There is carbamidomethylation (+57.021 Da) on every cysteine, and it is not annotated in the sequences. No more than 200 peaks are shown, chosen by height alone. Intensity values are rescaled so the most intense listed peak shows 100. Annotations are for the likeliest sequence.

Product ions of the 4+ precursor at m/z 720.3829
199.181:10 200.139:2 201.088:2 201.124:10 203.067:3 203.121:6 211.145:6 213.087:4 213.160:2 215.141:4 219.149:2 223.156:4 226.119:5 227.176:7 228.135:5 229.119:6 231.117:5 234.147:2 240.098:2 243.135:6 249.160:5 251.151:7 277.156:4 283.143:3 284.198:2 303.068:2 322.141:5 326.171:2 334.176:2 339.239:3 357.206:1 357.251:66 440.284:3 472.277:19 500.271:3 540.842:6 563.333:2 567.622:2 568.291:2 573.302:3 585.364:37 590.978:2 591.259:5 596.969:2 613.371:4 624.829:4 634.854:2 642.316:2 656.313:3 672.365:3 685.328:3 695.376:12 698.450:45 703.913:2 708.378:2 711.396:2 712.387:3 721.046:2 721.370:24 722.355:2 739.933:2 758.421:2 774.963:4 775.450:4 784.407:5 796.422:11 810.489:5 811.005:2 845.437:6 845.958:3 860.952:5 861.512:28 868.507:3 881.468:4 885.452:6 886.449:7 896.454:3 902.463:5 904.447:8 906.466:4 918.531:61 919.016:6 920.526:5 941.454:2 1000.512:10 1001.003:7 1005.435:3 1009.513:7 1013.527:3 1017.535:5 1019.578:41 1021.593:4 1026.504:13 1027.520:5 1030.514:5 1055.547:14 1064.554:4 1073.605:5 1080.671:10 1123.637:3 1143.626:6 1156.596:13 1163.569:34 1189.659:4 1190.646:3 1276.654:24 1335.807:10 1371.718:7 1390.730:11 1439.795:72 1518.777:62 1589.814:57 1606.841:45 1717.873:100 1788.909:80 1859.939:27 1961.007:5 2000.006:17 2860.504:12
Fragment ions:
357.251  y3 +PIK
472.277  y4 +D
585.364  y5 +I
698.450  y6 +I
861.512  y7 +Y
918.531  y8 +G
1019.578  y9 +T
203.067  b2 +SD
591.259  b5 +TMR
1026.504  b10
1163.569  b11 +H
1276.654  b12 +L
695.376  b13^2+ +L
1518.777  b14 +E
1589.814  b15 +A
1717.873  b16 +Q
573.302  b16^3+
1788.909  b17 +A
596.969  b17^3+
1859.939  b18 +A
1961.007  b19 +T
1009.513  b20^2+ +G
339.239  y3-H2O
1073.605  y10-NH3
672.365  y13-NH3^2+
1371.718  b13-H2O
886.449  b17-NH3^2+
2000.006  b20-H2O
1000.512  b20-H2O^2+
199.181  int(LL-CO)
201.088  int(EA)
201.124  int(ID-CO)
211.145  int(PI)
213.087  int(DP)
215.141  int(LE-CO)
223.156  int(LH-CO)
226.119  int(GPA)
227.176  int(LL)
229.119  int(ID)
243.135  int(LE)
249.160  int(YI-CO)
251.151  int(LH)
277.156  int(YI)
322.141  int(TGY)
326.171  int(IDP)
334.176  int(GYI)
Leading candidate: SDTMRPGPALHLLEAQAATGYIIDPIK (0.99)
Modified residues: none
Calculated mass: 2877.5059 Da
Explained intensity: 66%
Bond coverage: 17 of 26
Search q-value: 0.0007
From protein: Plectin isoform X1 (plecb, A0A8M9PDC8)
Residues: 4434-4460
Protein's organism: Danio rerio
Measured neutral mass: 2877.502 Da
Order not fixed by the main ion series: S1-D2, T3-R5, P6-L10, P25-K27

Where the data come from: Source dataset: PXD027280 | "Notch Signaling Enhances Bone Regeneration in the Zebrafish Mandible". The sample was prepared from Danio rerio. Experimental condition: material: regenerating mandible tissue. Peptides were generated by digestion with trypsin. Data acquired on Q Exactive HF. Fragment peaks have been charge-reduced to 1+ wherever their charge could be determined.